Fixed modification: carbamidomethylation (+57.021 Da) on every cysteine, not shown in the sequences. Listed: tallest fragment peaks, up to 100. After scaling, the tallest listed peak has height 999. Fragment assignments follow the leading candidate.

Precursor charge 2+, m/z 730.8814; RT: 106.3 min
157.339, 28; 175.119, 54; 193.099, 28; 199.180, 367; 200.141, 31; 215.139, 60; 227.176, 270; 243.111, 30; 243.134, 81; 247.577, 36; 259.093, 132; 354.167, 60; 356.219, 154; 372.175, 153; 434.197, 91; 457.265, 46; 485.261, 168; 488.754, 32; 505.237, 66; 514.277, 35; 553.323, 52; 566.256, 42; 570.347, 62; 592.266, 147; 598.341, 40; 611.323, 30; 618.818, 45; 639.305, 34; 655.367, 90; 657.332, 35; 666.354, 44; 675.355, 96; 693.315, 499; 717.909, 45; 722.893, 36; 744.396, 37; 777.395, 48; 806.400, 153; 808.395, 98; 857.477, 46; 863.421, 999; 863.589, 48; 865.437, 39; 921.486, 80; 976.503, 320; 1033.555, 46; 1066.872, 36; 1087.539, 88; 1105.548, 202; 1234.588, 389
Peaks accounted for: 434.197: y4+, 505.237: y5+ +A, 592.266: y6+ +S, 693.315: y7+ +T, 806.400: y8+ +I, 863.421: y9+ +G, 976.503: y10+ +L, 488.754: y10++, 1105.548: y11+ +E, 1234.588: y12+ +E, 227.176: b2+ +LL, 356.219: b3+ +E, 485.261: b4+ +E, 598.341: b5+ +L, 655.367: b6+ +G, 1087.539: y11-H2O+, 199.180: a2+, 457.265: a4+, 570.347: a5+, 215.139: internal-IT, 243.134: internal-LE, 259.093: internal-EE, 354.167: internal-LEE-H2O, 372.175: internal-LEE
Top hit: LLEELGITSAGSRD
How sure: almost certain
Calculated mass: 1459.7518 Da
Precursor error: -2.5 ppm
Explained intensity: 80%
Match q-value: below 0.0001
Protein match: Uncharacterized protein (aq_1740, O67626)
Species: Aquifex aeolicus
Residues whose order the peaks leave open: G11-D14

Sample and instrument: The material is from Aquifex aeolicus. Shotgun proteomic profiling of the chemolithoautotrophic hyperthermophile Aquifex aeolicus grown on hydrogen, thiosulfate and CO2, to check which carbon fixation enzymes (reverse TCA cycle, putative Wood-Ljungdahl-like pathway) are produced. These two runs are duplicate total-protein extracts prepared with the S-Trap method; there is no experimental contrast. Sample conditions: strain: VF5; material: cells; medium: SME mineral medium with H2/CO2 and thiosulfate; time: late exponential phase; extract: soluble fraction. The digest was prepared with trypsin. Spectra from Q Exactive, fragmentation method HCD.